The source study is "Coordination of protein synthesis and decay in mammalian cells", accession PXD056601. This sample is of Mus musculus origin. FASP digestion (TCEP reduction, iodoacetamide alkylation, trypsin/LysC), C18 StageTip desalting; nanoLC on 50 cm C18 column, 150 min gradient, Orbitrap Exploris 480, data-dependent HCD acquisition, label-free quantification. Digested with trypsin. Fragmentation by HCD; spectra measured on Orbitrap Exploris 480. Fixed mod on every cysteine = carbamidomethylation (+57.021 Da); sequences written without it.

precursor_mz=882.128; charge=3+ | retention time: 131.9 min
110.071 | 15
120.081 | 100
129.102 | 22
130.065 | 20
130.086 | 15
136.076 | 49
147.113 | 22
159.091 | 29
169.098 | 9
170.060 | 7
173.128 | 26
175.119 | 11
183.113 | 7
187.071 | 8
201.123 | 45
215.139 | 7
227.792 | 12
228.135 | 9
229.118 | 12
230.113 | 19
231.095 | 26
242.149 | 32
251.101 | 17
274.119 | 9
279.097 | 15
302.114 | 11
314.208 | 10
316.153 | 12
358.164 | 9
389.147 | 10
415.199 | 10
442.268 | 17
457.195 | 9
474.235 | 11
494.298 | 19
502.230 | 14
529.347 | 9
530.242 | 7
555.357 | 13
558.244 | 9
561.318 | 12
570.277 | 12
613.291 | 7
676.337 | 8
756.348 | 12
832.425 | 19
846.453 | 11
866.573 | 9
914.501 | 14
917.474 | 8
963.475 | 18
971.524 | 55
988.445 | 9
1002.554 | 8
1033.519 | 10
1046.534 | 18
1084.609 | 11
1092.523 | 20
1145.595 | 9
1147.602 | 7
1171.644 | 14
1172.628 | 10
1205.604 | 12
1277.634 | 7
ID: SILQLPETELGEYSLGGYSISFLK
ID confidence: 90%
Molecular formula: C122H190N26O39
Explained intensity: 49%
Bond coverage: 10 of 23
Protein match: Ubiquitin-like protein 7 (Ubl7, Q91W67)
Residues: 21-44
Organism: Mus musculus
Neutral mass: 2643.362 Da
Residues the ladder does not order: S1-I2, P6-Y13, G17-I20, S21-L23
Ions assigned: 120.08 = imm F, 971.52 = y(9), 136.08 = imm Y, 201.12 = b(2), 242.15 = LQ internal, 173.13 = a(2), 147.11 = y(1), 129.10 = y(1)-H2O, 494.30 = y(4), 442.27 = b(4), 130.09 = y(1)-NH3, 914.50 = y(8), 1171.64 = y(11), 555.36 = b(5), 570.28 = PETEL internal, 1084.61 = y(10), 314.21 = b(3), 457.20 = PETE internal, 228.14 = LGG internal, 187.07 = GE internal, 183.11 = b(2)-H2O